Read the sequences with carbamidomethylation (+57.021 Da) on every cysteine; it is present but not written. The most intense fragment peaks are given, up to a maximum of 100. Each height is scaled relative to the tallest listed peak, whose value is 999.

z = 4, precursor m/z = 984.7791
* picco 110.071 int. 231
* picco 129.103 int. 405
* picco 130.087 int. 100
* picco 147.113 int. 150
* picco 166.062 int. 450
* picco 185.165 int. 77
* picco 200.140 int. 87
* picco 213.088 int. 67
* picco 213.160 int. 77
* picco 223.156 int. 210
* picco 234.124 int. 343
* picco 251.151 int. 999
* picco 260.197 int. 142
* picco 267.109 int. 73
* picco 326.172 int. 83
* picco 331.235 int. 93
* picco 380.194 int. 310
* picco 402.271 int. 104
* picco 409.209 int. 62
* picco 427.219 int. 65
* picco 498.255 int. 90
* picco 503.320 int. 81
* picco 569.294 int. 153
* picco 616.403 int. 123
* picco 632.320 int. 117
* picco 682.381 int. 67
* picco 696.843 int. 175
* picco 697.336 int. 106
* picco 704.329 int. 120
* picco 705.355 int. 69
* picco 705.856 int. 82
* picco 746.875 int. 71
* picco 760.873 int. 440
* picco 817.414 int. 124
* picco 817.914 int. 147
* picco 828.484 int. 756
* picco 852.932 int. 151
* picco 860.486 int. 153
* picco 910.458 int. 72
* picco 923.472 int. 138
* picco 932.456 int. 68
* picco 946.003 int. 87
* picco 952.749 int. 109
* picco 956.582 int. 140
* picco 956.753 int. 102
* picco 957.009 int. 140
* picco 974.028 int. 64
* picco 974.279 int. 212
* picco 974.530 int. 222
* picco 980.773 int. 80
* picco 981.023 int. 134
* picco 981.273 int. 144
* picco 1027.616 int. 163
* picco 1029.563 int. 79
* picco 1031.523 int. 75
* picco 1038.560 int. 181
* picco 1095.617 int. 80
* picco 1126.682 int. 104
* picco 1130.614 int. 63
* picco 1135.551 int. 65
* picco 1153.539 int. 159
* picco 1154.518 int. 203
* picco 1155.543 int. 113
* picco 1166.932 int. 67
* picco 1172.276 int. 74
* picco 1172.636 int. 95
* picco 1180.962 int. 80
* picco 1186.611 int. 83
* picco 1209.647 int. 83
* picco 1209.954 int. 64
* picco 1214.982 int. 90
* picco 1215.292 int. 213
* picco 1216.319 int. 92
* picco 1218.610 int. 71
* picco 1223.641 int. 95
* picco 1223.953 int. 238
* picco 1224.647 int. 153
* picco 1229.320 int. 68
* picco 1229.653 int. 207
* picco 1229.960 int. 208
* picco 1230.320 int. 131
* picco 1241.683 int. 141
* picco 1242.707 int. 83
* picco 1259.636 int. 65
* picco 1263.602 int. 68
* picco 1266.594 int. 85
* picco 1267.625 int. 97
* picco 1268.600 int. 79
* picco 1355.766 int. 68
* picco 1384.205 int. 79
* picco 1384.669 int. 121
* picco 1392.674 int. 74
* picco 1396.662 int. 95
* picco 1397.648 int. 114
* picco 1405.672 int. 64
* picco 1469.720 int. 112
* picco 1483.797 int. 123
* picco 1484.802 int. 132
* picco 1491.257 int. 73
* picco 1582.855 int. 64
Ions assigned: 251.151 is b(2) | 828.484 is y(8) | 760.873 is b(12)++ | 129.103 is y(1)-H2O | 380.194 is b(3) | 110.071 is immonium H | 223.156 is a(2) | 696.843 is b(11)++ | 1027.616 is y(10) | 860.486 is y(16)++ | 569.294 is int(PDLTAA) | 852.932 is b(14)++ | 147.113 is y(1) | 817.914 is b(13)++ M+1 | 260.197 is y(2) | 956.582 is y(9) | 817.414 is b(13)++ | 616.403 is y(6) | 632.320 is b(10)++ | 1126.682 is y(11) | 402.271 is y(4) | 130.087 is y(1)-NH3 | 331.235 is y(3) | 498.255 is int(PDLTA) | 326.172 is int(PDL) | 503.320 is y(5) | 1029.563 is y(19)-NH3++ | 1392.674 is b(11) | 427.219 is int(PDLT)
Rank 1: IHEEEVRELQEQLARQQVHVELDVAKPDLTAALK selected as M+1
Probability: 55%
Also possible: IHEEEVRELQEQLARQQ[+0.9840]VHVELDVAKPDLTAALK (confidence 20%); IHEEEVRELQEQLARQ[+0.9840]QVHVELDVAKPDLTAALK (confidence 15%)
Protein: Glial fibrillary acidic protein (GFAP, P14136)
Protein's organism: Homo sapiens
Neutral mass: 3935.087 Da (M+1 peak)

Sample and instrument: Origin (species): Homo sapiens. Sample details: clinical group: histologically normal; time: adult; material: spinal cord; extract: SDS-PAGE gel protein fractionation; method: gel fractionation, LTQ Orbitrap Elite; fraction: 15. Proteins were subjected to digestion with trypsin. The experiment used HCD for fragmentation.